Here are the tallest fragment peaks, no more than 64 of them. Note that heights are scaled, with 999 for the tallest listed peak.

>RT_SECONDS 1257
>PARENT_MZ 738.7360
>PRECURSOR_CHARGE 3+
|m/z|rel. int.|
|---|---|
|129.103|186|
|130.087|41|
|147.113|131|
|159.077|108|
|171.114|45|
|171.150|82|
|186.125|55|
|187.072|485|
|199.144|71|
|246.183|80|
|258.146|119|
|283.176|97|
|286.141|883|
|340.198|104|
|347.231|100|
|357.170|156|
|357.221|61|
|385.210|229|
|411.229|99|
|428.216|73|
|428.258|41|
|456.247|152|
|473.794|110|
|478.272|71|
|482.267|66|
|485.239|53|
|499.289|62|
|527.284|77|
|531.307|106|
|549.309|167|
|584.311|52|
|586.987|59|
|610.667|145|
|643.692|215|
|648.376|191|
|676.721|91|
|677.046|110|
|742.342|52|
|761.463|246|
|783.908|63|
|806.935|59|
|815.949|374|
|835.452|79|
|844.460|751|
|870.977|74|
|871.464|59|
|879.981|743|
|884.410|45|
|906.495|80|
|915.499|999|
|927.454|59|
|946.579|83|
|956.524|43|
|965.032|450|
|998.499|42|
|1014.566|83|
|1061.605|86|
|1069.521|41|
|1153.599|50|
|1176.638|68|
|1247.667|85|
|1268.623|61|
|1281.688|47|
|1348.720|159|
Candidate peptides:
1. GEVVAAGPGKTADDGKLVAMTVK (confidence 99%)
Modified residues: none
Formula: C95H164N26O32S
Matched intensity: 87%
Backbone bonds with an ion: 18 of 22
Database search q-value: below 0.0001
From protein: Co-chaperonin GroES (groES, Q72AL5)
Neutral mass: 2213.186 Da
Explained peaks:
147.113 y1 +K
246.183 y2 +V
347.231 y3 +T
478.272 y4 +M
549.309 y5 +A
648.376 y6 +V
761.463 y7 +L
946.579 y9 +GK
473.794 y9^2
1061.605 y10 +D
531.307 y10^2
1176.638 y11 +D
1247.667 y12 +A
1348.720 y13 +T
815.949 y16^2 +PGK
844.460 y17^2 +G
879.981 y18^2 +A
915.499 y19^2 +A
965.032 y20^2 +V
643.692 y20^3
1014.566 y21^2 +V
187.072 b2 +GE
286.141 b3 +V
385.210 b4 +V
456.247 b5 +A
527.284 b6 +A
584.311 b7 +G
1153.599 b13
1268.623 b14 +D
783.908 b17^2 +GKL
129.103 y1-H2O
130.087 y1-NH3
835.452 y17-H2O^2
870.977 y18-H2O^2
871.464 y18-NH3^2
906.495 y19-H2O^2
956.524 y20-NH3^2
159.077 a2
258.146 a3
499.289 a6
171.114 internal VA
171.150 internal VV-CO
186.125 internal GK
199.144 internal VV
283.176 internal PGK
340.198 internal GPGK

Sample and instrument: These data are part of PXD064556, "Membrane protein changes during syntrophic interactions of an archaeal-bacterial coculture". The study's record names Nitratidesulfovibrio vulgaris str. Hildenborough and Methanococcus maripaludis S2. The sample: material: whole cells; medium: CCMA medium, anaerobic, 37 °C; time: stationary phase. The digestion used trypsin. Instrument: Orbitrap Exploris 480; fragmentation: HCD.